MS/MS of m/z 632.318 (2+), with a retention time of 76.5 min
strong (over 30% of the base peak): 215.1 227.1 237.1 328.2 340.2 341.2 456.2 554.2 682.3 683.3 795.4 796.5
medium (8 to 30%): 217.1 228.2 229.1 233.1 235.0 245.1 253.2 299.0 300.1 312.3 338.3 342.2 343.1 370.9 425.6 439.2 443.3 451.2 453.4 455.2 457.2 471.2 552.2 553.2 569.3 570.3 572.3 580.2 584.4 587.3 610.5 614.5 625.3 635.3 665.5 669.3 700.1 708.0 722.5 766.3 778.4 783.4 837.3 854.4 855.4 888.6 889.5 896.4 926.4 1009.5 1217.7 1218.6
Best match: ILNDPELMTAF (99%)
Matched intensity: 39% | Bond coverage: 7 of 10 | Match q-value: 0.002
Labelled peaks: 237.1 y2; 338.3 y3; 227.1 b2; 456.2 b4; 553.2 b5; 682.3 b6; 795.4 b7; 926.4 b8; 451.2 y4-H2O; 439.2 b4-NH3; 778.4 b7-NH3; 1009.5 b9-H2O; 457.2 b4 M+1; 683.3 b6 M+1; 796.5 b7 M+1

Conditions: Taxon: Arabidopsis thaliana. The sample: genotype: DCS6 overexpression (YFP tag); treatment: immunoprecipitation bait DCS6 (YFP tag). Cleavage enzyme: trypsin. Fragmentation by HCD; spectra measured on Orbitrap Fusion. Fragment masses are of low resolution, good to about 0.5 m/z.